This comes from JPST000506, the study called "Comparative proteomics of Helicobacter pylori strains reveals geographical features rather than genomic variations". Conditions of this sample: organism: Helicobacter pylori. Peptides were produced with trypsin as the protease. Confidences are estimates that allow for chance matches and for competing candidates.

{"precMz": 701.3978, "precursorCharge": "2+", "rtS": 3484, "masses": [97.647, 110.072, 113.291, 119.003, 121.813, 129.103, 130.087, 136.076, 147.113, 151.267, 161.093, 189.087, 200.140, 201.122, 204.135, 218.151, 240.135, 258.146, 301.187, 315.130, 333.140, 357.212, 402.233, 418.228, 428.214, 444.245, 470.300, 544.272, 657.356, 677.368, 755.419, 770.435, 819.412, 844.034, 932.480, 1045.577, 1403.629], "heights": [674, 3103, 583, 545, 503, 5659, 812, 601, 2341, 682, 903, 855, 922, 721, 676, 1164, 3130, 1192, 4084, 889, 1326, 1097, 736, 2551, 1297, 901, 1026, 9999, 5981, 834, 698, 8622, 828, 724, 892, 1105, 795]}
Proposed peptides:
#1 GSLVIIGARPSM[Oxidation]GK [tentative, 45%]
#2 GSLVILGARPSM[Oxidation]GK [tentative, 45%]
The I/L forms fit the peaks equally well.
Interpreted peaks, taking the likeliest candidate: {"y1": 147.11, "y2": 204.14, "y8": 819.41, "y9": 932.48, "y10": 1045.58, "b3": 258.15, "b4": 357.21, "b5": 470.30, "y1-18": 129.10, "y1-17": 130.09, "y8-64": 755.42, "b3-18": 240.14}